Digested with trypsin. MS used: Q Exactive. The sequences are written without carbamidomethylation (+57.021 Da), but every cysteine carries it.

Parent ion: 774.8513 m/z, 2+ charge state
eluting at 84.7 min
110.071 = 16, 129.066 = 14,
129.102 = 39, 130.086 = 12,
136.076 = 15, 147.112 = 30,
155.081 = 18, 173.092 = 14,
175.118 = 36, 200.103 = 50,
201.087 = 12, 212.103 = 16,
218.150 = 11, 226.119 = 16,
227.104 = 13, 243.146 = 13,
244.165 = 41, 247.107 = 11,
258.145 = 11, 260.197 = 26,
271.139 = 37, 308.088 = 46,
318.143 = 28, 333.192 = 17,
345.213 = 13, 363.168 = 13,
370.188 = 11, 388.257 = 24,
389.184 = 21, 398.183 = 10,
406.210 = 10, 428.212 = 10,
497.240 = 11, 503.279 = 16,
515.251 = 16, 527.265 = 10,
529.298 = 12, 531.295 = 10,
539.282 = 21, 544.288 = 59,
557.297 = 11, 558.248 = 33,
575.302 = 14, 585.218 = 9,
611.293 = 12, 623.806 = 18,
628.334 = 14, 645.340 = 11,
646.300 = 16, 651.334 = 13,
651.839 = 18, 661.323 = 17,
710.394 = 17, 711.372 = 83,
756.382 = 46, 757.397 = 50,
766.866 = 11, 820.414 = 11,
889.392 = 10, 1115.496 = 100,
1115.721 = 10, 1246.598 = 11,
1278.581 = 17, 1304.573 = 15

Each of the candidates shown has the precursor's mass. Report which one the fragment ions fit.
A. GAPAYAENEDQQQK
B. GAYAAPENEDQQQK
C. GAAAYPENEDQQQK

Option C: GAAAYPENEDQQQK. Totals of matched b and y ions: 5 for A, 7 for B and 9 for C.

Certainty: 99%
Labelled peaks: 129.066: b2, 129.102: y1-18, 130.086: y1-17, 136.076: immonium Y, 147.112: y1, 200.103: b3, 243.146: a4, 258.145: y2-17, 271.139: b4, 531.295: y4, 558.248: y9^2, 585.218: internal PENED, 889.392: y7, 1115.496: y9, 1278.581: y10